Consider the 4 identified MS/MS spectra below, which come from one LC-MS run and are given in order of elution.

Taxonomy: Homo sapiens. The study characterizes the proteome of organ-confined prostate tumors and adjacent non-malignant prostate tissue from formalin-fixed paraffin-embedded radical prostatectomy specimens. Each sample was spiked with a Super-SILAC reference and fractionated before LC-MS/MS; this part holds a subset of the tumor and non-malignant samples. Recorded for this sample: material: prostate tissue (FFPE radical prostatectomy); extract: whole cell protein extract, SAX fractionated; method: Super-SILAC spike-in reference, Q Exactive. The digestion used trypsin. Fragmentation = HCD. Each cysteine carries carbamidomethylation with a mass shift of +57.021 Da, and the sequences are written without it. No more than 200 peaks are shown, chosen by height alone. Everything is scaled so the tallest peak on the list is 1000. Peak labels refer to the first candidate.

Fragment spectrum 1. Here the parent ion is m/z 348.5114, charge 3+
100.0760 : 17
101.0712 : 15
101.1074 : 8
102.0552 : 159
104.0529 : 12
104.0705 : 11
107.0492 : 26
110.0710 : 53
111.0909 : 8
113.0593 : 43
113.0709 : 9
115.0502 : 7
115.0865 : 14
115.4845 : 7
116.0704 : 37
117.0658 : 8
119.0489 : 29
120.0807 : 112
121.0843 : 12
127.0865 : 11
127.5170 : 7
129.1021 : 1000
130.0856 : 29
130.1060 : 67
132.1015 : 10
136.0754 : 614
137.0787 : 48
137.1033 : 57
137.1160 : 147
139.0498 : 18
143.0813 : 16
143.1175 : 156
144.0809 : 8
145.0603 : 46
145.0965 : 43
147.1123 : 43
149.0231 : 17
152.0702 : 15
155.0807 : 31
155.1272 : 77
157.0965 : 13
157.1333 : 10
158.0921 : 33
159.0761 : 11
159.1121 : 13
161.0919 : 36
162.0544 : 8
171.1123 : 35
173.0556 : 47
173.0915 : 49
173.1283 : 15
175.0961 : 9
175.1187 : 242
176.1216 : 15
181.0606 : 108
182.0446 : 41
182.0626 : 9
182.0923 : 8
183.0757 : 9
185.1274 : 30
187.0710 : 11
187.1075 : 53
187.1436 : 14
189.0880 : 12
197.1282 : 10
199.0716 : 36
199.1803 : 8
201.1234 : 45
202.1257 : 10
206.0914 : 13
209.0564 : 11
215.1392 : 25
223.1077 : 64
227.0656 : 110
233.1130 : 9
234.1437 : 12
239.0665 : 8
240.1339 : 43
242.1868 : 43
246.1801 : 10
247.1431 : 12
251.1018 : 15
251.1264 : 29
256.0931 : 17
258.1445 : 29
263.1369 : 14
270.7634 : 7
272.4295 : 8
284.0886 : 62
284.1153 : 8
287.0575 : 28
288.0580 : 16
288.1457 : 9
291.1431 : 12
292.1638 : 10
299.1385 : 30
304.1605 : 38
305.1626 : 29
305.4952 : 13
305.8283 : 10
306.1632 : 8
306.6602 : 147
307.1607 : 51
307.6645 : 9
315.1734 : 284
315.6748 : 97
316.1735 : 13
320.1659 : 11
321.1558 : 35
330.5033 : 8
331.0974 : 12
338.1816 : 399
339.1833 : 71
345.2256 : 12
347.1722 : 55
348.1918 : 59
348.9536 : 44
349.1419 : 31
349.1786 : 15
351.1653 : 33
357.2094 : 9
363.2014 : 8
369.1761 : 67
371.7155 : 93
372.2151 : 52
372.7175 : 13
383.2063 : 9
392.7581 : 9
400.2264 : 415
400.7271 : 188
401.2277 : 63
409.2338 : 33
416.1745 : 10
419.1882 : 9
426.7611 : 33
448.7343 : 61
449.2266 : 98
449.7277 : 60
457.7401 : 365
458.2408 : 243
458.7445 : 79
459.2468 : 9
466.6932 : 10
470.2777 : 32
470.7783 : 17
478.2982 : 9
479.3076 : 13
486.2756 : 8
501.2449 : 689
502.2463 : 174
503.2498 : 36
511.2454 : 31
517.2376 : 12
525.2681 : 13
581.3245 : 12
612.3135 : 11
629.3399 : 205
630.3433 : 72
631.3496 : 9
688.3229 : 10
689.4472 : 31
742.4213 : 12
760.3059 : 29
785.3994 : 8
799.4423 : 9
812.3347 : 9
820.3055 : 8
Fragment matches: 101.1074 = imm(K), 102.0552 = a1+, 136.0754 = imm(Y), 137.0787 = imm(Y) iso1, 143.1175 = internal GL-CO, 145.0603 = internal DG-CO, 158.0921 = y1-NH3+, 171.1123 = internal GL, 173.0556 = internal DG, 175.1187 = y1+, 176.1216 = y1+ iso1, 227.0656 = b2-H2O+, 242.1868 = internal LK, 251.1264 = y3++, 263.1369 = b5-H2O++, 284.0886 = b3-H2O+, 292.1638 = internal KY, 305.4952 = y7+++, 305.8283 = y7+++ iso1, 306.1632 = y7+++ iso2, 306.6602 = y4-NH3++, 307.1607 = y4-NH3++ iso1, 307.6645 = y4-NH3++ iso2, 315.1734 = y4++, 315.6748 = y4++ iso1, 316.1735 = y4++ iso2, 321.1558 = y2-NH3+, 338.1816 = y2+, 339.1833 = y2+ iso1, 363.2014 = y5-NH3++, 371.7155 = y5++, 372.2151 = y5++ iso1, 372.7175 = y5++ iso2, 400.2264 = y6++, 400.7271 = y6++ iso1, 401.2277 = y6++ iso2, 448.7343 = y7-H2O++, 449.2266 = y7-NH3++, 449.7277 = y7-NH3++ iso1, 457.7401 = y7++, 458.2408 = y7++ iso1, 458.7445 = y7++ iso2, 459.2468 = y7++ iso3, 501.2449 = y3+, 502.2463 = y3+ iso1, 503.2498 = y3+ iso2, 525.2681 = b5-H2O+, 612.3135 = y4-NH3+, 629.3399 = y4+, 630.3433 = y4+ iso1, 631.3496 = y4+ iso2, 688.3229 = b6-H2O+, 742.4213 = y5+, 799.4423 = y6+
Best candidate: EDGLKYYR [confident, 99%]
Calculated mass: 1042.5084 Da
Order taken from the database: none

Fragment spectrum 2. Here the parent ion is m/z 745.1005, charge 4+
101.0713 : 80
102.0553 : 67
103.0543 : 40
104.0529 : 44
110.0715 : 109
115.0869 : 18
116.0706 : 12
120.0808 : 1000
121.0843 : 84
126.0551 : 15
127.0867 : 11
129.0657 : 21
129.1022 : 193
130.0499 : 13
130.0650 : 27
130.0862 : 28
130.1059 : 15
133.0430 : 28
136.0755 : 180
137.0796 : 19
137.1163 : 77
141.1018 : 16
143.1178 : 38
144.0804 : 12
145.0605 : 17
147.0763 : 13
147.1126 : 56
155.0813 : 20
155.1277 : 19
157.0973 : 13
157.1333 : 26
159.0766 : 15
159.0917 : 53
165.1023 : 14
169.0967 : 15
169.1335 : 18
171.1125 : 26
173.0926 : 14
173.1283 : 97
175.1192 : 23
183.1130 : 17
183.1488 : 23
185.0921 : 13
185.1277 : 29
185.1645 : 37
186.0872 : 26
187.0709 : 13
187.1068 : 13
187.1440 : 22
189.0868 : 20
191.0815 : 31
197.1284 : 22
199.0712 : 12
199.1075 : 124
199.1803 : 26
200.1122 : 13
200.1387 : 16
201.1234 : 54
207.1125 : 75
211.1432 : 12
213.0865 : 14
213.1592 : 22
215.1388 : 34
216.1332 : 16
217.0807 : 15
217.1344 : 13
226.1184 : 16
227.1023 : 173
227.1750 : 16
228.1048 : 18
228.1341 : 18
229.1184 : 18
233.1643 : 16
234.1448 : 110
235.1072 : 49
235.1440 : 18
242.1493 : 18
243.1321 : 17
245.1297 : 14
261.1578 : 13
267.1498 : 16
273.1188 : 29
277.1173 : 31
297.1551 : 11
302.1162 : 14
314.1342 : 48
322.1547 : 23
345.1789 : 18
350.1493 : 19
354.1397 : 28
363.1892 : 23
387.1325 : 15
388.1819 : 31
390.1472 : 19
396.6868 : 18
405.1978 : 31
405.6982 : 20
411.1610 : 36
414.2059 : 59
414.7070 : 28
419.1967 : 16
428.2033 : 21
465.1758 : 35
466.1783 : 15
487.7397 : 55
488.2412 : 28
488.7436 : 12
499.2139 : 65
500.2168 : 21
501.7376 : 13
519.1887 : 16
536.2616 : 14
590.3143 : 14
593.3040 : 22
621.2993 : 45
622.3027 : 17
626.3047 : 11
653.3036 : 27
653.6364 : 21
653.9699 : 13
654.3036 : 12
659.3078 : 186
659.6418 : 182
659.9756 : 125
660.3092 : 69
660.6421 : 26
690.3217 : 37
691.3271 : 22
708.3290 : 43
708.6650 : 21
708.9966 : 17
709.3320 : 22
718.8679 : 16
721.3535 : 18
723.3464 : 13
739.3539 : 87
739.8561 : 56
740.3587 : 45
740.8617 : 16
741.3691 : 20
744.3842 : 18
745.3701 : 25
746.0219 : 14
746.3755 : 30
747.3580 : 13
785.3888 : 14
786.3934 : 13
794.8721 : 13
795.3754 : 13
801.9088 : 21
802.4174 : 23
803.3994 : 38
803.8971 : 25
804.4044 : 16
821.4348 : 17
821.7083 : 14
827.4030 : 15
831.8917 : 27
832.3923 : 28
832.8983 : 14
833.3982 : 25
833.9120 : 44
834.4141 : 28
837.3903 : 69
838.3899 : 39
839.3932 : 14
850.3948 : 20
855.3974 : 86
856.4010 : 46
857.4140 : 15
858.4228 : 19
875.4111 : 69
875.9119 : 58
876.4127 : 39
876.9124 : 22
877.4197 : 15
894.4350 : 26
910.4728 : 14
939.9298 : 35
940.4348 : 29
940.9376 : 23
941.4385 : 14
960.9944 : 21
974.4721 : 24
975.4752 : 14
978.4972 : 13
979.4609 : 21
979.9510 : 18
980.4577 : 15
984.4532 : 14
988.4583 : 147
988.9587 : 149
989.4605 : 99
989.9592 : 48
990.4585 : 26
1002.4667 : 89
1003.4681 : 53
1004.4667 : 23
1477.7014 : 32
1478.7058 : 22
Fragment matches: 101.0713 = imm(Q), 102.0553 = imm(E), 104.0529 = imm(M), 110.0715 = imm(H), 120.0808 = imm(F), 121.0843 = imm(F) iso1, 127.0867 = internal GP-CO, 129.1022 = y1-H2O+, 130.0862 = y1-NH3+, 133.0430 = imm(C(cam)), 145.0605 = internal SG, 147.1126 = y1+, 155.0813 = internal GP, 173.0926 = y3-H2O++, 173.1283 = internal IS-CO, 183.1130 = internal IS-H2O, 183.1488 = internal PI-CO, 186.0872 = internal GQ, 189.0868 = a2+, 199.0712 = b2-H2O+, 199.1075 = internal PE-CO, 200.1122 = internal PE-CO iso1, 200.1387 = internal NL-CO, 201.1234 = internal IS, 207.1125 = internal SF-CO, 211.1432 = internal PI, 215.1388 = internal LE-CO, 216.1332 = y2-H2O+, 217.0807 = b2+, 217.1344 = internal FP-CO, 226.1184 = internal QP, 227.1023 = internal PE, 228.1048 = internal PE iso1, 228.1341 = internal NL, 234.1448 = y2+, 235.1072 = internal SF, 243.1321 = internal LE, 245.1297 = internal FP, 273.1188 = internal SGQ, 314.1342 = internal PES, 345.1789 = y3-H2O+, 354.1397 = b3+, 363.1892 = y3+, 387.1325 = internal PEC, 411.1610 = b4+, 419.1967 = b8-H2O++, 428.2033 = b8++, 499.2139 = internal PESGQ, 500.2168 = internal PECL, 501.7376 = b9++, 590.3143 = y5+, 593.3040 = a6+, 621.2993 = b6+, 622.3027 = b6+ iso1, 626.3047 = y10++, 659.3078 = y17+++, 659.6418 = y17+++ iso1, 659.9756 = y17+++ iso2, 660.3092 = y17+++ iso3, 690.3217 = b7-H2O+, 691.3271 = b7-H2O+ iso1, 708.3290 = b7+, 709.3320 = b7+ iso1, 721.3535 = y6+, 739.3539 = y12++, 739.8561 = y12++ iso1, 740.3587 = y12++ iso2, 740.8617 = y12++ iso3, 794.8721 = y13-NH3++, 795.3754 = y13-NH3++ iso1, 827.4030 = a8+, 831.8917 = y14++, 832.3923 = y14++ iso1, 832.8983 = y14++ iso2, 833.3982 = y14++ iso3, 837.3903 = b8-H2O+, 838.3899 = b8-H2O+ iso1, 839.3932 = b8-H2O+ iso2, 850.3948 = y7+, 855.3974 = b8+, 856.4010 = b8+ iso1, 875.4111 = y15++, 875.9119 = y15++ iso1, 876.4127 = y15++ iso2, 876.9124 = y15++ iso3, 939.9298 = y16++, 940.4348 = y16++ iso1, 940.9376 = y16++ iso2, 941.4385 = y16++ iso3, 974.4721 = a9+, 975.4752 = a9+ iso1, 978.4972 = y8+, 979.4609 = y17-H2O++, 984.4532 = b9-H2O+, 988.4583 = y17++, 988.9587 = y17++ iso1, 989.4605 = y17++ iso2, 989.9592 = y17++ iso3, 1002.4667 = b9+, 1003.4681 = b9+ iso1, 1004.4667 = b9+ iso2, 1477.7014 = y12+, 1478.7058 = y12+ iso1
Best candidate: SEHGPISFFPESGQPECLKEMNLESK [confident, 99%]
Calculated mass: 2976.3634 Da
Order taken from the database: S1-E2, P5-I6, G13-Q14, P15-E16, C17-L18, N22-L23

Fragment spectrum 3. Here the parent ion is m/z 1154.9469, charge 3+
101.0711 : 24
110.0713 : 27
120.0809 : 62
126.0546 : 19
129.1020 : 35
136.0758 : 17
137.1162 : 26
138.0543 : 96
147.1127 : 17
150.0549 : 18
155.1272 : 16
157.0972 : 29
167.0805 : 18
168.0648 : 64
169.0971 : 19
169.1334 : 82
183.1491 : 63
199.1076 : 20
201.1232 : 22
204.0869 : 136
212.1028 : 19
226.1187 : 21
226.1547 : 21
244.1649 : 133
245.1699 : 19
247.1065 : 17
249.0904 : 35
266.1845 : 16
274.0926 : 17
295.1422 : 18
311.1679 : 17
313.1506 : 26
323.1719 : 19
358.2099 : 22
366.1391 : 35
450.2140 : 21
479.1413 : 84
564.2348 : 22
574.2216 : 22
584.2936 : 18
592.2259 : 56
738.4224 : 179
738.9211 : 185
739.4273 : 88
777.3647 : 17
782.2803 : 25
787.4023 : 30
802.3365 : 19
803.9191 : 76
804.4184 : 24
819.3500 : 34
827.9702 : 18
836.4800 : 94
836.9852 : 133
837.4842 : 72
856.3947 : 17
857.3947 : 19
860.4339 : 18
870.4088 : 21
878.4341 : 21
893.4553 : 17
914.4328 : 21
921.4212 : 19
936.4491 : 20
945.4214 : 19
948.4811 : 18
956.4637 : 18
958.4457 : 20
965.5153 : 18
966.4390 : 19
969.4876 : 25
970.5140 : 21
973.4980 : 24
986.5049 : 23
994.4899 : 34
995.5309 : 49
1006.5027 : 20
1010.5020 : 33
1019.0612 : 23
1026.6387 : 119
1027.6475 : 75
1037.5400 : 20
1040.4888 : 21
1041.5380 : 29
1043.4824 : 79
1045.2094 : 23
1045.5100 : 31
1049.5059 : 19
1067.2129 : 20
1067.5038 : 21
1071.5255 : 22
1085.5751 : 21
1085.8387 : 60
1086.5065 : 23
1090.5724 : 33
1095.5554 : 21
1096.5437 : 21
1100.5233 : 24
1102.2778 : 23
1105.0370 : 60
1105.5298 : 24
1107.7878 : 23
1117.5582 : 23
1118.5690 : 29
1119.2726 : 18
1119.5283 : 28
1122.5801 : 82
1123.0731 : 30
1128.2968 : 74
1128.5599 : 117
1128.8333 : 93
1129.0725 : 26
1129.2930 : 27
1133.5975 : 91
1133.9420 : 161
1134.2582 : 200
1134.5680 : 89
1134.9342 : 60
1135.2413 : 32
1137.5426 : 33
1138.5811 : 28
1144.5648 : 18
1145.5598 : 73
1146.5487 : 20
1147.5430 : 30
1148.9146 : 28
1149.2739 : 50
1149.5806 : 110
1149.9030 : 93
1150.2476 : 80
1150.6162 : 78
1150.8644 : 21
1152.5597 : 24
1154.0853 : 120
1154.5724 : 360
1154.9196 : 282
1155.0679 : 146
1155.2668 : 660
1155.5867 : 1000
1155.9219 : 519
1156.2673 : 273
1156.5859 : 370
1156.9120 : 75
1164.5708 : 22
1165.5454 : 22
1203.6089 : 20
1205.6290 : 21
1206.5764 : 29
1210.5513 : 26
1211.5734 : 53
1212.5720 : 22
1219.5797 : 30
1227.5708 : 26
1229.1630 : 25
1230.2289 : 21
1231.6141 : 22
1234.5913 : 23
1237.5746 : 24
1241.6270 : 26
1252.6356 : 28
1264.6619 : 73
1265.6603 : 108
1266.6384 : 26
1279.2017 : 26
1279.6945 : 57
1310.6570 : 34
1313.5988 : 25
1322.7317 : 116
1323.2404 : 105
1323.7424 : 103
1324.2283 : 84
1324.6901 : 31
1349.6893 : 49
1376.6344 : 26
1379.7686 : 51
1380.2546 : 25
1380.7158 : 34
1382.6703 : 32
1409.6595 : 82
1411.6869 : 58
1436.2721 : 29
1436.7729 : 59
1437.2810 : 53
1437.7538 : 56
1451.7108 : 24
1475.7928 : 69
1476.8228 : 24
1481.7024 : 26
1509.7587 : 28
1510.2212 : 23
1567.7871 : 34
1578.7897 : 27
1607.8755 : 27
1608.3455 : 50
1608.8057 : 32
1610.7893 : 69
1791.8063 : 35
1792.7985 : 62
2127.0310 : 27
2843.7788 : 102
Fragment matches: 110.0713 = imm(H), 120.0809 = imm(F), 129.1020 = y1-H2O+, 147.1127 = y1+, 226.1547 = y2-H2O+, 244.1649 = y2+, 245.1699 = y2+ iso1, 249.0904 = b2+, 295.1422 = internal PNT-H2O, 313.1506 = internal PNT, 358.2099 = y3+, 479.1413 = b4+, 564.2348 = a5+, 574.2216 = b5-H2O+, 592.2259 = b5+, 738.4224 = y13++, 738.9211 = y13++ iso1, 739.4273 = y13++ iso2, 802.3365 = b7-NH3+, 819.3500 = b7+, 827.9702 = y15-NH3++, 836.4800 = y15++, 836.9852 = y15++ iso1, 837.4842 = y15++ iso2, 936.4491 = b17-NH3++, 994.4899 = b18++, 1026.6387 = y9+, 1027.6475 = y9+ iso1, 1133.5975 = precursor-CH4SO+++, 1133.9420 = precursor-CH4SO+++ iso1, 1148.9146 = precursor-H2O+++, 1149.2739 = precursor-NH3+++, 1210.5513 = b22-NH3++, 1279.2017 = y23++, 1279.6945 = y23++ iso1, 1322.7317 = y24++, 1323.2404 = y24++ iso1, 1323.7424 = y24++ iso2, 1380.7158 = b25++, 1436.2721 = y26++, 1436.7729 = y26++ iso1, 1437.2810 = y26++ iso2, 1607.8755 = y29++, 1791.8063 = b16+, 1792.7985 = b16+ iso1
Best candidate: TM[Oxidation]DDLNLSTSEALRIDPVPNTHPLLVFVNPK [fairly confident, 90%]
Calculated mass: 3461.7865 Da
Order taken from the database: T1-M2, N6-L7, T9-D16, P17-V18, P19-H22, P23-L25, V26-V28

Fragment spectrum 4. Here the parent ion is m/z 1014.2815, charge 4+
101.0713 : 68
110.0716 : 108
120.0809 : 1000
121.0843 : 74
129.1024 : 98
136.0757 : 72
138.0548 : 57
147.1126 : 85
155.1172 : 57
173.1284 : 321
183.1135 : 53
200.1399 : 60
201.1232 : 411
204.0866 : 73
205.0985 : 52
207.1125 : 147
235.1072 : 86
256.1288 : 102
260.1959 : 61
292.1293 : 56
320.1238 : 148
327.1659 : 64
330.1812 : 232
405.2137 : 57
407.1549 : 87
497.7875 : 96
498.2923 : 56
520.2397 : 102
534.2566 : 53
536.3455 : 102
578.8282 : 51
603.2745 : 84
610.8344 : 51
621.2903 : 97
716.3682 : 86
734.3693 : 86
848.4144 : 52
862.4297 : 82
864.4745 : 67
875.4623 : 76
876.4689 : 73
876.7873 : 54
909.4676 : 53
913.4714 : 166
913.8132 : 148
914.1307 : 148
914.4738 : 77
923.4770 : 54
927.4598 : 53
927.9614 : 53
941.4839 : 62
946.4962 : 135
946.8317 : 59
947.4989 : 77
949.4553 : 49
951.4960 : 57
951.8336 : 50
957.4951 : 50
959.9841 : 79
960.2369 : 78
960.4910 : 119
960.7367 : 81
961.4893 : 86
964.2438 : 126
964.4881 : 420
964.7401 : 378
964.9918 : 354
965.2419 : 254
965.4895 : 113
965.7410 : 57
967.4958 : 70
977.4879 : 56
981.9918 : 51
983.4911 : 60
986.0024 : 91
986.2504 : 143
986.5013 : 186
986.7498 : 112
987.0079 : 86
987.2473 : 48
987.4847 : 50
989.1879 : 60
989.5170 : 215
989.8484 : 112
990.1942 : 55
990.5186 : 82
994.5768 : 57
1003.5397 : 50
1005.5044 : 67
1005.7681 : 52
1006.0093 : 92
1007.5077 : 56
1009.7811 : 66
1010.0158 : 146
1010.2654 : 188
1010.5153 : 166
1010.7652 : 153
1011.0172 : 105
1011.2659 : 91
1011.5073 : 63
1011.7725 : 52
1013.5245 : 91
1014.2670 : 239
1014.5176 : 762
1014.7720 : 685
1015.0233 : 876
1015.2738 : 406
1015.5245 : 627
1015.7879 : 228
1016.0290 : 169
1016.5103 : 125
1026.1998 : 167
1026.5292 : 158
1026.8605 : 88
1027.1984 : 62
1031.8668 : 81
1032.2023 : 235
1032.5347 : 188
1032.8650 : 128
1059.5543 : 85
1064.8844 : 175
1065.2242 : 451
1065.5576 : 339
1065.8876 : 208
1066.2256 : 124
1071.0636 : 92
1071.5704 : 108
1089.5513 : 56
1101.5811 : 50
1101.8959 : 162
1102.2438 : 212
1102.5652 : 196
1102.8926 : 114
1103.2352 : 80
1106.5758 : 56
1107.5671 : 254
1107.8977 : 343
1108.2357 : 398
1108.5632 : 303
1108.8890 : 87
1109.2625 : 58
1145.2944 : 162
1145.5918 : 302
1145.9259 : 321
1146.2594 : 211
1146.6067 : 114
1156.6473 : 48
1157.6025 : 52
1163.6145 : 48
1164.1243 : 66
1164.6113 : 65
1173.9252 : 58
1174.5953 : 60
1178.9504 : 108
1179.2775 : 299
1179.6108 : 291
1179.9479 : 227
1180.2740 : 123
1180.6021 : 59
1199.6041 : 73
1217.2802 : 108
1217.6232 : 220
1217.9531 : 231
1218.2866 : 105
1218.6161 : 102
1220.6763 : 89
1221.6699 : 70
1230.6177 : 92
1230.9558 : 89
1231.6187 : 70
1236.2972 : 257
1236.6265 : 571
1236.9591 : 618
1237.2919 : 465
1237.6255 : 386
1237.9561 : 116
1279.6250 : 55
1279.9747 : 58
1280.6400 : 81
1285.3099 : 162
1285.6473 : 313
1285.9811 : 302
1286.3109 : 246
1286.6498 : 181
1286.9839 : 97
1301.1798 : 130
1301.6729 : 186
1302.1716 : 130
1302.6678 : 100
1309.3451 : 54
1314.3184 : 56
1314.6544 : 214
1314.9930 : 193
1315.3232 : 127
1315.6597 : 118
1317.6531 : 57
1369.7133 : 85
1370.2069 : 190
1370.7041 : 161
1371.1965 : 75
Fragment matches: 101.0713 = imm(Q), 110.0716 = imm(H), 120.0809 = imm(F), 121.0843 = imm(F) iso1, 129.1024 = y1-H2O+, 136.0757 = imm(Y), 147.1126 = y1+, 173.1284 = a2+, 183.1135 = b2-H2O+, 201.1232 = b2+, 205.0985 = internal FG, 207.1125 = internal SF-CO, 235.1072 = internal SF, 260.1959 = y2+, 292.1293 = internal SFG, 320.1238 = internal FGD, 330.1812 = b3-H2O+, 405.2137 = b4+, 407.1549 = internal SFGD, 520.2397 = b5+, 536.3455 = y4+, 578.8282 = y10++, 603.2745 = b6-H2O+, 621.2903 = b6+, 716.3682 = b7-H2O+, 734.3693 = b7+, 862.4297 = b8+, 864.4745 = y15++, 875.4623 = y7+, 876.4689 = y7+ iso1, 913.4714 = y26+++, 913.8132 = y26+++ iso1, 946.4962 = y8+, 947.4989 = y8+ iso1, 957.4951 = b18++, 964.2438 = y36++++, 964.4881 = y36++++ iso1, 964.7401 = y36++++ iso2, 964.9918 = y36++++ iso3, 977.4879 = y18-NH3++, 986.0024 = y18++, 986.5013 = y18++ iso1, 987.0079 = y18++ iso2, 989.1879 = y28+++, 1005.5044 = b19-NH3++, 1006.0093 = y19-NH3++, 1009.7811 = precursor-H2O++++, 1010.0158 = precursor-NH3++++, 1010.2654 = precursor-NH3++++ iso1, 1010.5153 = precursor-NH3++++ iso2, 1010.7652 = precursor-NH3++++ iso3, 1014.2670 = precursor++++, 1014.5176 = precursor++++ iso1, 1014.7720 = precursor++++ iso2, 1015.0233 = precursor++++ iso3, 1031.8668 = y29+++, 1032.2023 = y29+++ iso1, 1032.5347 = y29+++ iso2, 1032.8650 = y29+++ iso3, 1064.8844 = y30+++, 1065.2242 = y30+++ iso1, 1065.5576 = y30+++ iso2, 1065.8876 = y30+++ iso3, 1071.0636 = b21++, 1071.5704 = b21++ iso1, 1089.5513 = b10+, 1106.5758 = b22++, 1107.5671 = y31+++, 1107.8977 = y31+++ iso1, 1108.2357 = y31+++ iso2, 1108.5632 = y31+++ iso3, 1156.6473 = y10+, 1163.6145 = y22++, 1164.1243 = y22++ iso1, 1178.9504 = y33+++, 1179.2775 = y33+++ iso1, 1179.6108 = y33+++ iso2, 1179.9479 = y33+++ iso3, 1217.2802 = y34+++, 1217.6232 = y34+++ iso1, 1217.9531 = y34+++ iso2, 1218.2866 = y34+++ iso3, 1236.2972 = y35+++, 1236.6265 = y35+++ iso1, 1236.9591 = y35+++ iso2, 1237.2919 = y35+++ iso3, 1285.3099 = y36+++, 1285.6473 = y36+++ iso1, 1285.9811 = y36+++ iso2, 1286.3109 = y36+++ iso3, 1301.1798 = y25++, 1301.6729 = y25++ iso1, 1302.1716 = y25++ iso2, 1302.6678 = y25++ iso3, 1314.3184 = y37+++, 1314.6544 = y37+++ iso1, 1314.9930 = y37+++ iso2, 1315.3232 = y37+++ iso3, 1369.7133 = y26++, 1370.2069 = y26++ iso1, 1370.7041 = y26++ iso2, 1371.1965 = y26++ iso3
Best candidate: LSFGDTLQVQNIHGAFNALGGADRLTSNPLASHDYILK [confident, 99%]
Calculated mass: 4053.0708 Da
Order taken from the database: N11-I12, G14-F16, N17-A18, L19-G20, R24-N28, P29-L30, S32-D34, Y35-I36